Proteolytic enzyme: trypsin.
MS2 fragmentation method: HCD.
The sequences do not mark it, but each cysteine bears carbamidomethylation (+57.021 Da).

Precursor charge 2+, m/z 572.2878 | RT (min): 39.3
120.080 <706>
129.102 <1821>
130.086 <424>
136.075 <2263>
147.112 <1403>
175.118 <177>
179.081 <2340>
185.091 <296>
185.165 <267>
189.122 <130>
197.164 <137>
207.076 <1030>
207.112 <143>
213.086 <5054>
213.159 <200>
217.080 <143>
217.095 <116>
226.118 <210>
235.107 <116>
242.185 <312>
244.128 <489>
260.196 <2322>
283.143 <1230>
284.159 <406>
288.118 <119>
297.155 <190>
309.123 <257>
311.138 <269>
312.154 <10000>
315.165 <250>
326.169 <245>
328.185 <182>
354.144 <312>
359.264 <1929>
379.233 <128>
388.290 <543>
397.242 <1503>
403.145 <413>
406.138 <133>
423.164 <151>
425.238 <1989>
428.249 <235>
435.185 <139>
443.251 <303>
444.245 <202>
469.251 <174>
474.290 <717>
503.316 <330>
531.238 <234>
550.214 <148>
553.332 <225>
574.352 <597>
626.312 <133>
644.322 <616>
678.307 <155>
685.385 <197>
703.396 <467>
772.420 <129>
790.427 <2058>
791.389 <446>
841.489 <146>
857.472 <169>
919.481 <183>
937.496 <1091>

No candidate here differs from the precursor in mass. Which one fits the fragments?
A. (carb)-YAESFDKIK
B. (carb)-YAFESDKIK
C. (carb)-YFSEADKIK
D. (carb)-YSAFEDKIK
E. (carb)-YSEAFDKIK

C, (carb)-YFSEADKIK. The matched b and y ions number 7 for A, 7 for B, 11 for C, 7 for D and 7 for E.

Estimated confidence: 0.99
Labelled peaks: 147.112 y1, 260.196 y2, 388.290 y3, 503.316 y4, 574.352 y5, 703.396 y6, 790.427 y7, 937.496 y8, 469.251 y8²⁺, 207.076 b1, 354.144 b2, 129.102 y1-H2O, 130.086 y1-NH3, 242.185 y2-H2O, 685.385 y6-H2O, 772.420 y7-H2O, 919.481 y8-H2O, 423.164 b3-H2O, 179.081 a1, 288.118 int(SEA), 315.165 int(ADK), 403.145 int(SEAD), 428.249 int(ADKI), 435.185 int(FSEA), 120.080 imm. F, 136.075 imm. Y